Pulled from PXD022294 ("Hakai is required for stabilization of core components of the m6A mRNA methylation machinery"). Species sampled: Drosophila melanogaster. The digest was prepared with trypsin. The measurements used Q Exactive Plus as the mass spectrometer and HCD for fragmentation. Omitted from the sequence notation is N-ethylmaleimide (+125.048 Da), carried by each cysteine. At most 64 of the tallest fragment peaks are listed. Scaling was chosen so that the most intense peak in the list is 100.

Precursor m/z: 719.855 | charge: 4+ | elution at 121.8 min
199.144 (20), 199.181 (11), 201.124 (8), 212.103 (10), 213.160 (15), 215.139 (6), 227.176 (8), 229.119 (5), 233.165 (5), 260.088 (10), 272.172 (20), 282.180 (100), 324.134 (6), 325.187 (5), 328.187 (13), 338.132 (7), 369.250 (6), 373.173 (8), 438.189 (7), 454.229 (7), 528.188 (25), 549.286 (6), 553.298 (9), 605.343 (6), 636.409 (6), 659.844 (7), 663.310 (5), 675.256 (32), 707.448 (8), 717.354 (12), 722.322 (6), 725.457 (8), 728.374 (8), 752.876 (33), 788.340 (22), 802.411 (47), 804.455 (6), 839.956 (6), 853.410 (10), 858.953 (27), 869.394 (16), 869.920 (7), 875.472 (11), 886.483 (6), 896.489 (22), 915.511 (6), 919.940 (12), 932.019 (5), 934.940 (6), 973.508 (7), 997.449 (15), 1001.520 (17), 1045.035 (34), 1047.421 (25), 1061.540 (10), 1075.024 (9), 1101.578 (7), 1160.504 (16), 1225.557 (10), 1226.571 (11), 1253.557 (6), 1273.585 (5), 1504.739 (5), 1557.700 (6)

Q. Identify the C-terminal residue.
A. Residue: arginine (R).

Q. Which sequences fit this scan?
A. HGDM(ox)AFISGDLLVADEKGYLYFKDR
Confidence: confident, 99%

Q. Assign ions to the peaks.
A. 728.37: y5, 1061.54: y8, 659.84: y10^2, 717.35: y11^2, 1504.74: y12, 752.88: y12^2, 802.41: y13^2, 858.95: y14^2, 1001.52: y17^2, 1045.04: y18^2, 1101.58: y19^2, 528.19: b5, 675.26: b6, 338.13: b6^2, 788.34: b7, 438.19: b8^2, 1047.42: b10, 1160.50: b11, 1273.59: b12, 1075.02: b20^2, 199.18: int(LL-28), 201.12: int(IS), 213.16: int(LV), 227.18: int(LL), 229.12: int(DL), 260.09: int(SGD), 373.17: int(DEK)

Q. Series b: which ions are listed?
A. b5, b6, b7, b8, b10, b11, b12 and b20.